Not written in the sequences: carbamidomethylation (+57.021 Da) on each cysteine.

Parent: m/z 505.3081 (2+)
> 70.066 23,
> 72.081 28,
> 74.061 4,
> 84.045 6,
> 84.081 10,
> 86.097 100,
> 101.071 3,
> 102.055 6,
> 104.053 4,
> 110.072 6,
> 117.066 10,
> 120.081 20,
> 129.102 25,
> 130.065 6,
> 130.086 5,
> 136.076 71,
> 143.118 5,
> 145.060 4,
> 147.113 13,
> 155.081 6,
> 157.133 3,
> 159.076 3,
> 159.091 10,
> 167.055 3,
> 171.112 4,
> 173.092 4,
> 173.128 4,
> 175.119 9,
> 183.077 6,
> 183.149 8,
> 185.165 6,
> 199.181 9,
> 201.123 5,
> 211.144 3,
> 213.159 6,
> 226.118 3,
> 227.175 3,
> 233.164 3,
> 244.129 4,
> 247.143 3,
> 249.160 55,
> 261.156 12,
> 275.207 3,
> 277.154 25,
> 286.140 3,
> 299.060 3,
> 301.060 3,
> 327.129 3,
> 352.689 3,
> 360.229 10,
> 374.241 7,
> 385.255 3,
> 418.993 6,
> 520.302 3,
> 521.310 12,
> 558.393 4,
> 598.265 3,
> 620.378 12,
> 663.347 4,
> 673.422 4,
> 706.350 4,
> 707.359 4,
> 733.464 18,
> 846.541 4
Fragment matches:
* 72.081 = imm V
* 84.081 = imm K-NH3
* 86.097 = imm L/I
* 120.081 = imm F
* 129.102 = y1-H2O+
* 130.086 = y1-NH3+
* 136.076 = imm Y
* 147.113 = y1+
* 185.165 = internal-IV-CO
* 199.181 = internal-II-CO
* 213.159 = internal-IV
* 227.175 = internal-II
* 244.129 = y2-NH3+
* 247.143 = internal-VF
* 249.160 = a2+
* 261.156 = y2+
* 277.154 = b2+
* 360.229 = internal-IVF
* 374.241 = y3+
* 521.310 = y4+
* 620.378 = y5+
* 733.464 = y6+
* 846.541 = y7+
Call: YIIVFLNK
Estimated probability: 99%
Elemental formula: C51H80N10O11 | Share of listed intensity explained: 70% | Backbone bonds with an ion: 7 of 7 | Source protein: Elongation factor Tu (tufA, P0A6N3) | Species: Escherichia coli | Cleavage: one end was not made by the enzyme | Residues whose order the peaks leave open: none

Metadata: Proteolysis: trypsin.